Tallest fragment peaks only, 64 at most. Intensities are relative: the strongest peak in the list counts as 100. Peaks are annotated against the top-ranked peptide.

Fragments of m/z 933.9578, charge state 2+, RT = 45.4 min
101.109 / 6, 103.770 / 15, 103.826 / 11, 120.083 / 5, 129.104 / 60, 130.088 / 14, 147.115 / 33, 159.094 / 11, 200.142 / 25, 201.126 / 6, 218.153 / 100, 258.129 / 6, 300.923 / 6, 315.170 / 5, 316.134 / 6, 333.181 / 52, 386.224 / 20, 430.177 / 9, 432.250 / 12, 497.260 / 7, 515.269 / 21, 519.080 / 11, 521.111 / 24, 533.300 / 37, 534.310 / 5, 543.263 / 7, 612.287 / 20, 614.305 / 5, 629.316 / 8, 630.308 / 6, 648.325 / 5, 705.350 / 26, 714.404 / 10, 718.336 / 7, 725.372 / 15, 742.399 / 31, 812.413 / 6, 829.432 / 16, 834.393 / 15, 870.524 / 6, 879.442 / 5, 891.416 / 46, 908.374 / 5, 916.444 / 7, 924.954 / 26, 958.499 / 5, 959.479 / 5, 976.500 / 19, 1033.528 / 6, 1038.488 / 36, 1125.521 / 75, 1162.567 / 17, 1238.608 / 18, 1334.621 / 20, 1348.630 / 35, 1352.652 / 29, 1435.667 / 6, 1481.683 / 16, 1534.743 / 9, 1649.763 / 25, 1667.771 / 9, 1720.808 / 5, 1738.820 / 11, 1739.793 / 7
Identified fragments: 218.153 y2, 1125.521 y11, 129.104 y1-H2O, 333.181 y3, 891.416 y9, 533.300 y5, 1038.488 y10, 147.115 y1, 742.399 b6, 1352.652 y13, 705.350 y7, 924.954 prec-H2O²⁺, 1649.763 b15, 200.142 b2, 515.269 b4, 1334.621 b12, 612.287 b5-NH3, 386.224 b3, 976.500 b8, 1238.608 y12, 1162.567 b10, 829.432 b7, 1481.683 y14, 725.372 b6-NH3, 834.393 y8, 130.088 y1-NH3, 432.250 y4, 1738.820 y16, 159.094 W immonium, 714.404 a6, 1667.771 y15, 1534.743 b14, 430.177 internal WEN, 629.316 b5, 497.260 b4-H2O, 718.336 b13²⁺, 543.263 internal WENL, 258.129 internal AW, 1033.528 b9, 316.134 internal WE, 201.126 y2-NH3, 101.109 a1, 1435.667 b13, 958.499 b8-H2O, 648.325 y6, 315.170 y3-H2O, 1720.808 b16, 959.479 b8-NH3, 120.083 F immonium
Rank 1: KAWENLSFGEGDTVDAK
Conf.: high
Modified residues: none
Calculated monoisotopic mass: 1865.8796 Da
Intensity explained: 86%
Backbone bonds with an ion: 16 of 16
Protein: 30S ribosomal protein S1 (rpsA, A0AB35G0T7)
Stretches of unproven order: none

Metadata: Sample details: material: bacterial cells; medium: meat simulation medium; time: exponential growth phase. Proteolytic enzyme: trypsin. Acquisition: HCD on Q Exactive HF-X.